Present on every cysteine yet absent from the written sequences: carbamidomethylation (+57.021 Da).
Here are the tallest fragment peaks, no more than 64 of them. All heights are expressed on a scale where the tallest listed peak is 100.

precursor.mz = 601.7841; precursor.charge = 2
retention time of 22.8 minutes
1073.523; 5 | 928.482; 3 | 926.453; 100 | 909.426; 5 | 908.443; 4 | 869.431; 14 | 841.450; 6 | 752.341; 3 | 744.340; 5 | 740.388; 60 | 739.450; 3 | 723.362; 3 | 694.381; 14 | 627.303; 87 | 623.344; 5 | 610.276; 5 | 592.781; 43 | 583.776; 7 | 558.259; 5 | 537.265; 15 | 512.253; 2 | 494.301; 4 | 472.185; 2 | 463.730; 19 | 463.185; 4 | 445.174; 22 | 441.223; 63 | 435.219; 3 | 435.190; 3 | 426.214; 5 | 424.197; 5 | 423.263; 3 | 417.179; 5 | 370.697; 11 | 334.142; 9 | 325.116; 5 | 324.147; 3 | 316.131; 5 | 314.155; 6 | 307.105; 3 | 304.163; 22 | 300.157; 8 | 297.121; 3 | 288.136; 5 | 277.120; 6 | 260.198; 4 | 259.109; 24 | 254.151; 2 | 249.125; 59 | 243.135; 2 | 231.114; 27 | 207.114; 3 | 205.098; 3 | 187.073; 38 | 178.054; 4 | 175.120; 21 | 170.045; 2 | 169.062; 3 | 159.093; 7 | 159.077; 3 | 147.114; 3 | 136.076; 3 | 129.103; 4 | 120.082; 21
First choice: EFGELWHER
Est. probability: 99%
Modified residues: none; Elemental formula: C55H75N15O16; Calculated monoisotopic mass: 1201.5516 Da; Cleavages seen: 8 of 8; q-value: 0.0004; Observed mass: 1201.554 Da
Peak annotations:
1073.523; 5 "y8" | 928.482; 3 "?" | 926.453; 100 "y7" | 909.426; 5 "y7-NH3" | 908.443; 4 "y7-H2O" | 869.431; 14 "y6" | 841.450; 6 "?" | 752.341; 3 "?" | 744.340; 5 "b6-H2O" | 740.388; 60 "y5" | 739.450; 3 "?" | 723.362; 3 "y5-NH3" | 694.381; 14 "?" | 627.303; 87 "y4" | 623.344; 5 "?" | 610.276; 5 "y4-NH3" | 592.781; 43 "p-H2O++" | 583.776; 7 "?" | 558.259; 5 "b5-H2O" | 537.265; 15 "y8++" | 512.253; 2 "?" | 494.301; 4 "?" | 472.185; 2 "?" | 463.730; 19 "y7++" | 463.185; 4 "b4" | 445.174; 22 "b4-H2O" | 441.223; 63 "y3" | 435.219; 3 "y6++" | 435.190; 3 "a4" | 426.214; 5 "y6-H2O++" | 424.197; 5 "y3-NH3" | 423.263; 3 "?" | 417.179; 5 "?" | 370.697; 11 "y5++" | 334.142; 9 "b3" | 325.116; 5 "?" | 324.147; 3 "WH internal" | 316.131; 5 "b3-H2O" | 314.155; 6 "y4++" | 307.105; 3 "?" | 304.163; 22 "y2" | 300.157; 8 "GEL internal" | 297.121; 3 "?" | 288.136; 5 "?" | 277.120; 6 "b2" | 260.198; 4 "?" | 259.109; 24 "b2-H2O" | 254.151; 2 "?" | 249.125; 59 "a2" | 243.135; 2 "EL internal" | 231.114; 27 "?" | 207.114; 3 "?" | 205.098; 3 "FG internal" | 187.073; 38 "GE internal" | 178.054; 4 "?" | 175.120; 21 "y1" | 170.045; 2 "?" | 169.062; 3 "GE-H2O internal" | 159.093; 7 "Imm-W" | 159.077; 3 "GE-CO internal" | 147.114; 3 "?" | 136.076; 3 "?" | 129.103; 4 "?" | 120.082; 21 "Imm-F"

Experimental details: The sample comes from Candidatus Kuenenia stuttgartensis. The digestion used trypsin. Run on Orbitrap Fusion, fragmented with HCD.